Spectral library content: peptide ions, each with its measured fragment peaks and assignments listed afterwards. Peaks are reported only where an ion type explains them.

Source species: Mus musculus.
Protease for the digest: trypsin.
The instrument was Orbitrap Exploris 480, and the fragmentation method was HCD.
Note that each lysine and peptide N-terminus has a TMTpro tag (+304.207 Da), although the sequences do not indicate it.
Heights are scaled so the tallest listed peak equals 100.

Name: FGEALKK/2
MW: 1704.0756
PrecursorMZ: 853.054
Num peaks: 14
305.216 86 whole tag
424.291 21 a1
451.324 100 y1
452.287 58 b1
509.308 15 b2
638.352 53 b3
709.389 53 b4
822.476 54 b5
883.630 65 y2
996.714 36 y3
1067.753 35 y4
1226.790 17 a6
1253.820 69 y6
1254.778 42 b6
Certainty: high, 99%